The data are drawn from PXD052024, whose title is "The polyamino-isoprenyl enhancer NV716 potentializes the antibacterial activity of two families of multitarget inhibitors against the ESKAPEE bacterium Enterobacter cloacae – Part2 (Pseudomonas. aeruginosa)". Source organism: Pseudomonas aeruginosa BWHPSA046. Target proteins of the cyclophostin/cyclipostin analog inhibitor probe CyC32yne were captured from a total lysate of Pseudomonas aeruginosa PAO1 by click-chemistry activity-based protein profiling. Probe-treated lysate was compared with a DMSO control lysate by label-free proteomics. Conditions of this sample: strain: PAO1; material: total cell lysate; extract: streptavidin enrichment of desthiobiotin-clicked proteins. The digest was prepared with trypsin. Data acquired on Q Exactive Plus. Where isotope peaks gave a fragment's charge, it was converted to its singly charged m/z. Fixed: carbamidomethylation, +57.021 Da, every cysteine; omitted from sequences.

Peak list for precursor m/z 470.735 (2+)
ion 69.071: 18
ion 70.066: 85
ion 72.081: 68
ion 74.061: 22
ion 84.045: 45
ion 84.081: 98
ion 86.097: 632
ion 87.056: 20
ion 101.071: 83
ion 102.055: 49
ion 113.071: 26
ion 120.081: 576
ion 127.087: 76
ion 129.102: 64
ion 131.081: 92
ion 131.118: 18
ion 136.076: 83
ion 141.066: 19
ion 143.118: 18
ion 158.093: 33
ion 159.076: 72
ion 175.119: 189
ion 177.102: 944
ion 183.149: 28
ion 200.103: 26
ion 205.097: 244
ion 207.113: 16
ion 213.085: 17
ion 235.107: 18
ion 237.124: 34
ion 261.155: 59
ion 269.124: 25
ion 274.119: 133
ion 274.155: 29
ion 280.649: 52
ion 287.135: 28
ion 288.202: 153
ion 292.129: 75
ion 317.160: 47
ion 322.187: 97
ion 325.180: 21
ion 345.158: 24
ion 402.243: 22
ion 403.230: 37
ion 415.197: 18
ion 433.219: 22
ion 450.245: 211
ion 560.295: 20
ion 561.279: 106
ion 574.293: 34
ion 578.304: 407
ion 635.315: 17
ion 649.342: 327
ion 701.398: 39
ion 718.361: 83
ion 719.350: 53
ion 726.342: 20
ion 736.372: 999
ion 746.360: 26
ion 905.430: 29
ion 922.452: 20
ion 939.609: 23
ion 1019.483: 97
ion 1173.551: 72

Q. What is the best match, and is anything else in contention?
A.
- GFSAQQFR, secure

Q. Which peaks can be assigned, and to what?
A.
ion	m/z
y1	175.119
y2	322.187
y3	450.245
y4	578.304
y5	649.342
y6	736.372
b2	205.097
b3	292.129
y1-NH3	158.093
y3-NH3	433.219
y4-H2O	560.295
y4-NH3	561.279
y6-H2O	718.361
y6-NH3	719.350
b3-H2O	274.119
b4-H2O	345.158
a2	177.102
internal SA-CO	131.081
internal SA-H2O	141.066
internal SA	159.076
internal AQ	200.103
internal FS-CO	207.113
internal FS	235.107
internal SAQ-H2O	269.124
internal SAQ	287.135
immonium Q-NH3	84.045
immonium Q	101.071
immonium F	120.081